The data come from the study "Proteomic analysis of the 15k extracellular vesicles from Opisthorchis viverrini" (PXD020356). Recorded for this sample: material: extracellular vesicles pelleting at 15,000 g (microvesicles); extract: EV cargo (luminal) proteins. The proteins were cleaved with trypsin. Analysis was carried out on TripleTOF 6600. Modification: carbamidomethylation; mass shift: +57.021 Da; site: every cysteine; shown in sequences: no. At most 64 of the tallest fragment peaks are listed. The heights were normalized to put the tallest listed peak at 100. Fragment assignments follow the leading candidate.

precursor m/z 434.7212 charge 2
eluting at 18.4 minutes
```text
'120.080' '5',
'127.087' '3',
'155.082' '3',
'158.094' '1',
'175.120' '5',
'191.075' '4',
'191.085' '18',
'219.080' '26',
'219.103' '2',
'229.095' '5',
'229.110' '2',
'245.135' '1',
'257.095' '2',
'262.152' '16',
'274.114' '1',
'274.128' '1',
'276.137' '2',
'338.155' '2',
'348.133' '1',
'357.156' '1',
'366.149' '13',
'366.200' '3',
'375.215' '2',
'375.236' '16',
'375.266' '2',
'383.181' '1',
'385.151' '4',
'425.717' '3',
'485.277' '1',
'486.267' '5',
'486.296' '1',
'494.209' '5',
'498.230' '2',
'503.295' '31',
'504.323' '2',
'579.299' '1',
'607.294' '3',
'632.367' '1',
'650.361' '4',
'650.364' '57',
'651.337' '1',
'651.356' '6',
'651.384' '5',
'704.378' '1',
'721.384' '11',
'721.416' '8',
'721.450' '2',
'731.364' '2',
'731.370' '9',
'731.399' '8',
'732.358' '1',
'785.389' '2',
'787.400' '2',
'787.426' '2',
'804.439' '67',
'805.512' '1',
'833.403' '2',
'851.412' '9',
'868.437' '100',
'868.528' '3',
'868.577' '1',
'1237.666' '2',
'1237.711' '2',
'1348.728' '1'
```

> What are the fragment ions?
175.120 [y(1) +R], 262.152 [y(2) +S], 375.236 [y(3) +I], 503.295 [y(4) +Q], 650.361 [y(5) +F], 219.080 [b(2) +M(+15.99)A], 366.149 [b(3) +F], 494.209 [b(4) +Q], 607.294 [b(5) +I], 158.094 [y(1)-17], 486.267 [y(4)-17], 704.378 [y(6)-17], 155.082 [b(2)-64], 191.085 [a(2)], 338.155 [a(3)], 579.299 [a(5)], 425.717 [precursor-18^2+], 868.437 [precursor], 120.080 [imm(F)]

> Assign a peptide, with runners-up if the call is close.
#1 M(+15.99)AFQISR	secure